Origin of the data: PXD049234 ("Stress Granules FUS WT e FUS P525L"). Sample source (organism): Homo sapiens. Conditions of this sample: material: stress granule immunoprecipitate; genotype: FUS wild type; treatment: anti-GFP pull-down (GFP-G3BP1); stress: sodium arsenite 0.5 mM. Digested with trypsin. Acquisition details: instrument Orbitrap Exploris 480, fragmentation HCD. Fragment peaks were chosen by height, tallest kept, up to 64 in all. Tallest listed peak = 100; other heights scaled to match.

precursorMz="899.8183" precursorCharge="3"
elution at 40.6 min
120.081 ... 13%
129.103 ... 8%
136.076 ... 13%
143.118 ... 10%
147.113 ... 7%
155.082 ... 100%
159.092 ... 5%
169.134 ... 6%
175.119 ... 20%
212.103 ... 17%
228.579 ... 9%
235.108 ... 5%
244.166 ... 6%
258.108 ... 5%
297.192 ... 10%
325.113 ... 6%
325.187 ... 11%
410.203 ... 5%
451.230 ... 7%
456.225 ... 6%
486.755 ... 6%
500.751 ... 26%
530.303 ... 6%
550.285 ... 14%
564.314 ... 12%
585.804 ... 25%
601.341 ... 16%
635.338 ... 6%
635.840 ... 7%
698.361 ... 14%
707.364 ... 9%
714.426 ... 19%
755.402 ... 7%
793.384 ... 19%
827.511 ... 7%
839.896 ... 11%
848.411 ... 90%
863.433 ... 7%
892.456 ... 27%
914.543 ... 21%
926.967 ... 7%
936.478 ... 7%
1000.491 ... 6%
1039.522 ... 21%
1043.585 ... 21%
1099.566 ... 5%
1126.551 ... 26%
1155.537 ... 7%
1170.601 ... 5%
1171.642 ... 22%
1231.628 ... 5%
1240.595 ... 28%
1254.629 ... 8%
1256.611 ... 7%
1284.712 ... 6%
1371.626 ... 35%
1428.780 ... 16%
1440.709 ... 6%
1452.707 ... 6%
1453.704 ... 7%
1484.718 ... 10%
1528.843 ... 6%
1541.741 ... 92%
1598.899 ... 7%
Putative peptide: (cam)-AEVQHQLHVAVGSLQESILAQVQR
Assignment confidence: 0.35
Also possible: AE(cam)VQHQLHVAVGSLQESILAQVQR (prob. 0.15); AEVQH(cam)QLHVAVGSLQESILAQVQR (prob. 0.15); none of these (prob. 0.35)
Observed mass: 2696.433 Da
Ion assignments for the leading candidate: [(175.119, "y(1)"), (530.303, "y(4)"), (601.341, "y(5)"), (714.426, "y(6)"), (827.511, "y(7)"), (914.543, "y(8)"), (1043.585, "y(9)"), (1171.642, "y(10)"), (1428.780, "y(13)"), (1598.899, "y(15)"), (258.108, "b(2)"), (863.433, "b(7)"), (1000.491, "b(8)"), (500.751, "b(8)++"), (1099.566, "b(9)"), (550.285, "b(9)++"), (1170.601, "b(10)"), (585.804, "b(10)++"), (635.338, "b(11)++"), (707.364, "b(13)++"), (892.456, "b(16)++"), (698.361, "b(13)-H2O++"), (926.967, "b(17)-H2O++"), (635.840, "b(11)++ isotope")]